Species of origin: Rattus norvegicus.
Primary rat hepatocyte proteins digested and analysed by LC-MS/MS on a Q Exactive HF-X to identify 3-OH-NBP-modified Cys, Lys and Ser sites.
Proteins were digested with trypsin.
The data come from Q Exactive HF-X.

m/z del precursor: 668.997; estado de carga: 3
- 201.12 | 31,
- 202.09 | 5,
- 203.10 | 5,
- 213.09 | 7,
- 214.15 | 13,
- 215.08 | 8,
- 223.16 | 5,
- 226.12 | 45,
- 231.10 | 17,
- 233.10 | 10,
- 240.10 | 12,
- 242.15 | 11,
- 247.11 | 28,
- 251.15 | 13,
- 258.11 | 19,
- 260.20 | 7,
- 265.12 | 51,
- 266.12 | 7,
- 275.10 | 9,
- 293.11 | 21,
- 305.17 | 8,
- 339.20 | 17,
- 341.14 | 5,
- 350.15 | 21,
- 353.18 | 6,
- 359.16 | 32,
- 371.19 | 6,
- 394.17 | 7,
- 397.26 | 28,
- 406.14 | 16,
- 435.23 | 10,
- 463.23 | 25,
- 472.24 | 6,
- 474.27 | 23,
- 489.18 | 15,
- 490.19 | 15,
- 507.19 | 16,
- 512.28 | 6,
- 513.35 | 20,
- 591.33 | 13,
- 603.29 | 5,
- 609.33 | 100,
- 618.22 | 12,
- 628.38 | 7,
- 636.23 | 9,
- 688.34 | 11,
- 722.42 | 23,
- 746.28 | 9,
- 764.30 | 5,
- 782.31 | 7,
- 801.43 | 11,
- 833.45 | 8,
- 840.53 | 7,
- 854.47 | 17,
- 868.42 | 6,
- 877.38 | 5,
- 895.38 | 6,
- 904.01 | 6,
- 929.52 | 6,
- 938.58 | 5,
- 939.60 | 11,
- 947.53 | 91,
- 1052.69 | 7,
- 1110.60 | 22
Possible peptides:
  EYMTEQIYPQIPDHLK, probability 0.99
Modifications: none; Chemical formula: C91H137N21O28S; Monoisotopic mass: 2003.9663 Da; Neutral mass: 2003.969 Da
Interpreted peaks:
| m/z | ion |
|---|---|
| 609.33 | y5 |
| 947.53 | y8 |
| 265.12 | a2 |
| 226.12 | PQ internal |
| 397.26 | y3 |
| 463.23 | IPDH internal |
| 474.27 | y8^2+ |
| 722.42 | y6 |
| 1110.60 | y9 |
| 293.11 | b2 |
| 258.11 | EQ internal |
| 339.20 | PQI internal |
| 406.14 | b3-18 |
| 507.19 | b4-18 |
| 591.33 | y5-18 |
| 251.15 | HL internal |
| 240.10 | EQ-18 internal |
| 688.34 | PQIPDH internal |
| 242.15 | QI internal |
| 636.23 | b5-18 |
| 275.10 | b2-18 |
| 833.45 | y7-17 |
| 305.17 | y5^2+ |
| 260.20 | y2 |
| 782.31 | b6 |
| 929.52 | y8-18 |
| 371.19 | EQI internal |
| 472.24 | TEQI internal |
| 353.18 | EQI-18 internal |
| 512.28 | y4 |
| 895.38 | b7 |
| 877.38 | b7-18 |
| 764.30 | b6-18 |